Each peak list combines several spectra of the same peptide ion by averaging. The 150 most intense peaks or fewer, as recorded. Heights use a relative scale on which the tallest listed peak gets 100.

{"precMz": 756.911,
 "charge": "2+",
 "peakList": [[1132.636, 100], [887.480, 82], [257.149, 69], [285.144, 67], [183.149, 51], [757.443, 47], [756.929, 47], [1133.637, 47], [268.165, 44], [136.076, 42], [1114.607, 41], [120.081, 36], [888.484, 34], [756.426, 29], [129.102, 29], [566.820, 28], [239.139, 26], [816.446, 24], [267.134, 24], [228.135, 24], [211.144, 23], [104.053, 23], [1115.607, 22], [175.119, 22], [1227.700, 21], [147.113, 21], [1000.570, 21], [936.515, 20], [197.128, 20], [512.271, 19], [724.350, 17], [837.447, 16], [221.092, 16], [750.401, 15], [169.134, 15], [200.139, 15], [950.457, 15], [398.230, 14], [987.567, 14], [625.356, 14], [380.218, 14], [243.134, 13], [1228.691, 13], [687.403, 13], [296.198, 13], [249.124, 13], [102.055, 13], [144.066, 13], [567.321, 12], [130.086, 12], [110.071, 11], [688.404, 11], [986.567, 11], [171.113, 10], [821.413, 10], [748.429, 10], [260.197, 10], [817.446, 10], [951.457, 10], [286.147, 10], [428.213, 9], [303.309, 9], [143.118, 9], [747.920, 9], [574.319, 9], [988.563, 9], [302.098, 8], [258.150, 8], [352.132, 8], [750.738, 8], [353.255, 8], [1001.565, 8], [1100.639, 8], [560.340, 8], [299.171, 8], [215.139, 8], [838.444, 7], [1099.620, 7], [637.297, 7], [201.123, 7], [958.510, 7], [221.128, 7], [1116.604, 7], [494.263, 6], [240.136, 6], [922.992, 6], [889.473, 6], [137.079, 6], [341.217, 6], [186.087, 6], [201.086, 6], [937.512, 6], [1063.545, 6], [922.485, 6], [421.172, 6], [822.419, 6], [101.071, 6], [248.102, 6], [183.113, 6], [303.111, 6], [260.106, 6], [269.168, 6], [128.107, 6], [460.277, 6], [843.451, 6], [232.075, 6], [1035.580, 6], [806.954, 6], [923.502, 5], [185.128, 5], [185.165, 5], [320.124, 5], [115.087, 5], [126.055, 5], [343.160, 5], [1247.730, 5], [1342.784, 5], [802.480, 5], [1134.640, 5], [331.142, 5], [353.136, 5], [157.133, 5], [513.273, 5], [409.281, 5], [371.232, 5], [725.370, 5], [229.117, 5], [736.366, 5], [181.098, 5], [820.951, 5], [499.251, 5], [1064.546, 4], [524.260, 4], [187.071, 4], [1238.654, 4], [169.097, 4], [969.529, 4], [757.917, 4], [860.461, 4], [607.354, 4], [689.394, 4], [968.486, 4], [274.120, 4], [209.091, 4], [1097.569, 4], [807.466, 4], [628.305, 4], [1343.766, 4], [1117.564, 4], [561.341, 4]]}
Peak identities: 147.113 -> y1; 260.197 -> y2; 460.277 -> y4; 574.319 -> y5; 687.403 -> y6; 816.446 -> y7; 887.480 -> y8; 1000.570 -> y9; 285.144 -> b2; 398.230 -> b3; 129.102 -> y1-H2O; 130.086 -> y1-NH3; 371.232 -> y3-H2O; 267.134 -> b2-H2O; 380.218 -> b3-H2O; 144.066 -> a1; 257.149 -> a2; 299.171 -> int(LNA); 428.213 -> int(AELN); 102.055 -> E immonium; 258.150 -> a2 13C; 286.147 -> b2 13C; 688.404 -> y6 13C; 817.446 -> y7 13C; 888.484 -> y8 13C; 889.473 -> y8 13C2; 1001.565 -> y9 13C
Leading candidate: (ac)-EIIDIAELNAELK (0.99)
Modifications: acetylation on the N-terminus; Formula: C67H113N15O24; Calculated mass: 1511.8083 Da; Matched intensity: 27%; Residues whose order the peaks leave open: E1-I2, A10-E11

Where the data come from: The sample material stems from Escherichia coli. Note that fragmentation was by HCD.